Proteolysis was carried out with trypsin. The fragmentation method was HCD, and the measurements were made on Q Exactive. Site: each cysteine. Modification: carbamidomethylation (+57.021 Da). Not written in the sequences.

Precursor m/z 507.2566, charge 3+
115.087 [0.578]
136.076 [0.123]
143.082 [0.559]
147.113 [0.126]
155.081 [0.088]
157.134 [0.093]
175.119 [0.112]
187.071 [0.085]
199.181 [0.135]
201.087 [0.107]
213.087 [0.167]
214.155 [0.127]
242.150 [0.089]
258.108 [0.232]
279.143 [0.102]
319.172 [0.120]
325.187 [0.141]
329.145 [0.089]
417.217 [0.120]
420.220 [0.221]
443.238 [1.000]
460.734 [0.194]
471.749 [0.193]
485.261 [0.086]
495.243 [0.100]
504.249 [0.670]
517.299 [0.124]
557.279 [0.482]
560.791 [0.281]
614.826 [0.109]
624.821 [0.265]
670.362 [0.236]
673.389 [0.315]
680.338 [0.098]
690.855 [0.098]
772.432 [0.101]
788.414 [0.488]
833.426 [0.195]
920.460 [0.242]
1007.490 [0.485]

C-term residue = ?
Arginine, R.

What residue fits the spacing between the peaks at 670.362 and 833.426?
Measured gap 163.064 versus residue mass 163.063: a match to tyrosine (Y).

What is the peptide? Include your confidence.
AAEGAISSYIHTGSR (very high, 99%)

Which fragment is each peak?
115.087 → a2
136.076 → Imm-Y
143.082 → b2
175.119 → y1
187.071 → int EG
201.087 → int AE
242.150 → int GAI
258.108 → int AEG
279.143 → y5^2+
319.172 → y3
329.145 → b4
417.217 → y7^2+
420.220 → y4
460.734 → y8^2+
495.243 → y9-H2O^2+
504.249 → y9^2+
557.279 → y5
560.791 → y10^2+
624.821 → y12^2+
670.362 → y6
680.338 → y13-H2O^2+
833.426 → y7
920.460 → y8
1007.490 → y9

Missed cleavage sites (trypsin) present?
The peptide contains none.

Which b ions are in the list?
b2 and b4.

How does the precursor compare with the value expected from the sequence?
The mass error is +3.5 ppm, as the calculated m/z is 507.2548.

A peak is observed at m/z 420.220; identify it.
Peak m/z 420.220 -> y4: the last 4 residues (TGSR), charge 1+.